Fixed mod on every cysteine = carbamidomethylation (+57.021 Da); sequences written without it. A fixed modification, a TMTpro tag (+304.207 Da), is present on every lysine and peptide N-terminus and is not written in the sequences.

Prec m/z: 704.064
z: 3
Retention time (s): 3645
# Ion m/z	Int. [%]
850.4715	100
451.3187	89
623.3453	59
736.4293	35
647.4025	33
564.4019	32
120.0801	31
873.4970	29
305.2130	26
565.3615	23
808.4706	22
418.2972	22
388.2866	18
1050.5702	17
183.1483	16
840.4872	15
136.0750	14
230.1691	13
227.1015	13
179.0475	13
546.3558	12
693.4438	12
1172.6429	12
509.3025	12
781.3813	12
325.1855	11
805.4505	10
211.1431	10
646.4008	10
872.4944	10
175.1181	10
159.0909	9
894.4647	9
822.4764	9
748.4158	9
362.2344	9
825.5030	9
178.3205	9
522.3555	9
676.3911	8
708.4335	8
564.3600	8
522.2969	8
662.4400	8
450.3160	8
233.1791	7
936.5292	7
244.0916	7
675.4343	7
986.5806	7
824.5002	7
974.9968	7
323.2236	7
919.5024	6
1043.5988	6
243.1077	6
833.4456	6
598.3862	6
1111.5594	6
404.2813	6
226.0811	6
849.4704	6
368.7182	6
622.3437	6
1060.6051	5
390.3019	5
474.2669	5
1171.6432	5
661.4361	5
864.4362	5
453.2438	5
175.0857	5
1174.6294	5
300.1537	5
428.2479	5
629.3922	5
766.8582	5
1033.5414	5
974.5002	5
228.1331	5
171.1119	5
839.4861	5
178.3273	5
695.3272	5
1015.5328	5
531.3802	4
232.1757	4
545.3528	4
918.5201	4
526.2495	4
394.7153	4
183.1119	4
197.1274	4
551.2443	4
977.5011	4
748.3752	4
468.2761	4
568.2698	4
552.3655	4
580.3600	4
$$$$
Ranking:
1) GFNLNPLNQDELK (99%)
PTMs: only the fixed ones | Theoretical neutral mass: 2109.1715 Da | Matched intensity: 50% | Backbone bonds with an ion: 11 of 12 | Protein's organism: Homo sapiens | Residues the ladder does not order: P6-L7
Assigned peaks: 120.08 imm F, 183.15 int(PL-CO), 211.14 int(PL), 228.13 int(NL), 243.11 int(NQ), 244.09 int(QD), 305.21 intact tag, 325.19 int(LNP), 362.23 b1, 451.32 y1, 453.24 int(PLNQ), 509.30 b2, 564.40 y2, 568.27 int(PLNQD), 622.34 y8-NH3^2+, 623.35 b3, 675.43 y3-H2O, 693.44 y3, 708.43 a4, 736.43 b4, 808.47 y4, 822.48 a5, 833.45 b5-NH3, 850.47 b5, 918.52 y5-H2O, 919.50 y5-NH3, 936.53 y5, 1033.54 y6-NH3, 1050.57 y6, 1060.61 b7

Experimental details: In terms of species, the sample is from Homo sapiens. Conditions of this sample: strain: SK-N-BE(2)C; material: cells; medium: DMEM with 10% fetal bovine serum; mixed conditions: Regorafenib vs DMSO vehicle, DHODH shRNA knockdown vs LacZ control; fraction: fraction 7. Cleaved with trypsin. Mass spectrometer: Orbitrap Fusion Lumos. Fragmentation method: HCD.